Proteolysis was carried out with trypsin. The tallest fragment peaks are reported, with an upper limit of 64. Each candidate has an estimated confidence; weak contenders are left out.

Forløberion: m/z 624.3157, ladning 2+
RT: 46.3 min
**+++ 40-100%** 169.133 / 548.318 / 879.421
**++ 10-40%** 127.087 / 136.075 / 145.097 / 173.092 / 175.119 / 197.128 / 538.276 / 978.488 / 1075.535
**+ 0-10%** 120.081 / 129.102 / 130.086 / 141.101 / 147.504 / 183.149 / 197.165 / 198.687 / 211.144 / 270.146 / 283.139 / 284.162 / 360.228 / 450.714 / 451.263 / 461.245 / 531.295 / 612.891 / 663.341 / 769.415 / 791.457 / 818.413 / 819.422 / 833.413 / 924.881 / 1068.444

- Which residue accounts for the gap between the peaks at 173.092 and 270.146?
  Here the gap is 97.054, a match for proline (P) with its residue mass of 97.053.

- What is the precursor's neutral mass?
  Take the m/z, subtract 1.00728, multiply what remains by 2, and you get 1246.617 Da.

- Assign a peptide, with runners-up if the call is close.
  TAPVSEDPYLR, probability 0.99

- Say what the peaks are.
  * 136.08 = immonium Y
* 145.10 = a(2)
* 169.13 = int PV-CO
* 173.09 = b(2)
* 175.12 = y(1)
* 197.13 = int PV
* 270.15 = b(3)
* 284.16 = int PVS
* 451.26 = y(3)
* 531.30 = y(4)-NH3
* 538.28 = y(9)++
* 548.32 = y(4)
* 663.34 = y(5)
* 879.42 = y(7)
* 978.49 = y(8)
* 1075.54 = y(9)

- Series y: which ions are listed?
  y1, y3, y4, y5, y7, y8 and y9.

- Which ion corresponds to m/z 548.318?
  m/z 548.318 represents y(4), namely the last 4 residues (PYLR), charge 1+.